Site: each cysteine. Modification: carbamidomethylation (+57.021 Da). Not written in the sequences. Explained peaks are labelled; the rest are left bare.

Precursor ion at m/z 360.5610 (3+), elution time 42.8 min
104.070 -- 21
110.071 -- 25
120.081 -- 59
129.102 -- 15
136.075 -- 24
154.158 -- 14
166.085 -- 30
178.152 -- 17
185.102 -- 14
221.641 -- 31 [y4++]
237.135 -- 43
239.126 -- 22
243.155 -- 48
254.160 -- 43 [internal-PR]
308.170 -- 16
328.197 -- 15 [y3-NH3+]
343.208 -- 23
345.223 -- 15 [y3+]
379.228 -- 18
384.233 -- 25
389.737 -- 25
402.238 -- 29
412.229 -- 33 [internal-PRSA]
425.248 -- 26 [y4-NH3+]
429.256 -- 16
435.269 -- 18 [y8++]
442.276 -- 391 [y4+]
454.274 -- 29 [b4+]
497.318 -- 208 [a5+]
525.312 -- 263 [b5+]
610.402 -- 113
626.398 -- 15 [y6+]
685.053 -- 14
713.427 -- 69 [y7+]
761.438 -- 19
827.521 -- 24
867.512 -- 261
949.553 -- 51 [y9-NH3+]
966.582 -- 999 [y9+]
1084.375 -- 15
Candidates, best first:
  LPRSALPRAV (99%)
PTMs: none
Molecular formula: C48H86N16O12
Error: +0.1 ppm
Share of listed intensity explained: 70%
Organism: Homo sapiens
Observed mass: 1078.661 Da

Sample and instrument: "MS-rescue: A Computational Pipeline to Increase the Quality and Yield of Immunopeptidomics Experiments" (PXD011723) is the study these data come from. The sample was prepared from Homo sapiens. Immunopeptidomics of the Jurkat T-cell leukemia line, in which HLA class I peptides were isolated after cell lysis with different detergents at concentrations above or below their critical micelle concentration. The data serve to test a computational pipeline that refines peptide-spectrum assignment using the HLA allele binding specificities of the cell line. The spectra come from peptides that were not subjected to protease digestion. The measurements were made on Orbitrap Fusion Lumos.